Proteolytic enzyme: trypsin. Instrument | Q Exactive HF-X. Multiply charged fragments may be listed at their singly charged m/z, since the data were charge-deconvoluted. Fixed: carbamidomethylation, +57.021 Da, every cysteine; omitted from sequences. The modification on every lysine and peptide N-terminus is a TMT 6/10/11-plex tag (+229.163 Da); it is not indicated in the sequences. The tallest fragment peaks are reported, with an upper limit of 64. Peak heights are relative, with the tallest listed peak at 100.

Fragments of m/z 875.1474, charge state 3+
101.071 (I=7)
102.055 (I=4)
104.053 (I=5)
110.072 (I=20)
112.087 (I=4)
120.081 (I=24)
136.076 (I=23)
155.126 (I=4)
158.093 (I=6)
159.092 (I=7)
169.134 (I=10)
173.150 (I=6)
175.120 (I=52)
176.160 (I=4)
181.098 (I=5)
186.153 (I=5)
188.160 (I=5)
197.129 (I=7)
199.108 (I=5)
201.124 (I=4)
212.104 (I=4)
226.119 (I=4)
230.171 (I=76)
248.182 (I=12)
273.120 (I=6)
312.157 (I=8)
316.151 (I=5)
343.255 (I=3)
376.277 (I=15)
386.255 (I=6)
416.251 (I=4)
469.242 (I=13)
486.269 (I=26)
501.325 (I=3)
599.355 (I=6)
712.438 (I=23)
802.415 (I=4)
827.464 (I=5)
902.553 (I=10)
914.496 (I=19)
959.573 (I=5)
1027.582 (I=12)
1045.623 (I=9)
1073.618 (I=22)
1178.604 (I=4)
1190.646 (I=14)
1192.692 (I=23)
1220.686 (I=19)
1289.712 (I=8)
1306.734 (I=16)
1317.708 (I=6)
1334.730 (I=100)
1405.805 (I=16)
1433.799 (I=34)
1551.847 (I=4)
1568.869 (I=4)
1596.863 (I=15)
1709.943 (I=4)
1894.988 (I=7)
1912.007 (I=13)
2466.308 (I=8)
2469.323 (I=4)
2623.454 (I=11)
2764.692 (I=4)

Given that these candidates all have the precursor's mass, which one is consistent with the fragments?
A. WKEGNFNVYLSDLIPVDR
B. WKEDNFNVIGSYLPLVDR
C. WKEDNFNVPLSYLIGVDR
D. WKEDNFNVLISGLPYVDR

A = WKEGNFNVYLSDLIPVDR.

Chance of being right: 99%
Identified fragments: 102.055 imm(E), 112.087 imm(R-NH3), 120.081 imm(F), 136.076 imm(Y), 158.093 y(1)-NH3, 159.092 imm(W), 169.134 internal-PV-CO, 175.120 y(1), 197.129 internal-PV, 201.124 internal-LS, 230.171 whole tag, 273.120 y(2)-NH3, 312.157 internal-PVD, 316.151 internal-LSD, 416.251 b(1), 469.242 y(4)-NH3, 486.269 y(4), 599.355 y(5), 712.438 y(6), 827.464 y(7), 902.553 b(3), 914.496 y(8), 959.573 b(4), 1027.582 y(9), 1045.623 a(5), 1073.618 b(5), 1190.646 y(10), 1192.692 a(6), 1220.686 b(6), 1289.712 y(11), 1306.734 a(7), 1317.708 b(7)-NH3, 1334.730 b(7), 1405.805 a(8), 1433.799 b(8), 1568.869 a(9), 1596.863 b(9), 1709.943 b(10), 1894.988 b(12)-NH3, 1912.007 b(12)